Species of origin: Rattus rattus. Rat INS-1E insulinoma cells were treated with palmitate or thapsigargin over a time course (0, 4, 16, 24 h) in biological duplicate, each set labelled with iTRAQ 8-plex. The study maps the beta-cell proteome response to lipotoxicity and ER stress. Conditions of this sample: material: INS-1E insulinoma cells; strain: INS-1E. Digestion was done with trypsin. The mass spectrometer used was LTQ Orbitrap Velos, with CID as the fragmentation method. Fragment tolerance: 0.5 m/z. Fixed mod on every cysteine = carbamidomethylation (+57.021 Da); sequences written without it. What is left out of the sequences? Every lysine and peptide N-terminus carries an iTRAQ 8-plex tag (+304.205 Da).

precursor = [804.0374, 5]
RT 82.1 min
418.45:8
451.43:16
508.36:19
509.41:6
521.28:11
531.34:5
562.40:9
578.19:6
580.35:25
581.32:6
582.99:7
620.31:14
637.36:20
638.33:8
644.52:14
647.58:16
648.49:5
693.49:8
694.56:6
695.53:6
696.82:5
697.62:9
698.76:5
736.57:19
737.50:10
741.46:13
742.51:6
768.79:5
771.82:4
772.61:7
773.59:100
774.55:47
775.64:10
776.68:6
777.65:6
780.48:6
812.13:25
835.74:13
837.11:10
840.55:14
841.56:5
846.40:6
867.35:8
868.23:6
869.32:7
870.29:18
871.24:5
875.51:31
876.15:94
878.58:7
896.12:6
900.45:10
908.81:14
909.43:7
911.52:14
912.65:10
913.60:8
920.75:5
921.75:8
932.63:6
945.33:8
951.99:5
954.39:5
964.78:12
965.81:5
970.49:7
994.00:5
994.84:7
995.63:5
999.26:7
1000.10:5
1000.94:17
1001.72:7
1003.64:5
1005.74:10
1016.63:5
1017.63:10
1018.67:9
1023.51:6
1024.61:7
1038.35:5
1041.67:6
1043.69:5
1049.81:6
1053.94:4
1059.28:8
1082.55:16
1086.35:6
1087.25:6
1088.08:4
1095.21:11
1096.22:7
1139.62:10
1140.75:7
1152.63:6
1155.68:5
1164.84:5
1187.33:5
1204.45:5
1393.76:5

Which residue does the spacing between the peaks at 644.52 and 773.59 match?
gap=129.07; residue=glutamate (E); residue mass=129.04

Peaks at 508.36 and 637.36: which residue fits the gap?
They sit 129.00 apart, and that matches glutamate (E) (residue mass 129.04).

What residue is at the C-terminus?
Lysine (K)

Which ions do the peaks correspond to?
y1 = 451.43 | y2 = 508.36 | y3 = 637.36 | y4 = 736.57 | y5 = 835.74 | y6 = 964.78 | y18³⁺ = 875.51 | y19³⁺ = 908.81 | b1 = 418.45 | b2 = 531.34 | b3 = 644.52 | b4 = 773.59 | b6 = 1017.63 | b7 = 1164.84 | b8²⁺ = 647.58 | y21³⁺ or b15-H2O²⁺ = 1000.94 | y2 iso1 = 509.41 | y3 iso1 = 638.33 | y4 iso1 = 737.50 | b4 iso1 = 774.55 | y6 iso1 = 965.81

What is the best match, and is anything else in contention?
LLLEPM(+15.99)FEVPNSDIVCVEVDKEVVEGK
Chance of being right: 99%
Next best: none

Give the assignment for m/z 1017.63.
The peak at m/z 1017.63 is assigned to b6, which represents the first 6 residues (LLLEPM), charge 1+.

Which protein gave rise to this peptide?
ATP-dependent clpX-like chaperone, mitochondrial (Clpx, Q5U2U0, Rattus norvegicus), residues 571 to 597.

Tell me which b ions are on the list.
b1, b2, b3, b4, b6, b7 and b8.

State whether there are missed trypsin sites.
1; cleavage was missed after K21.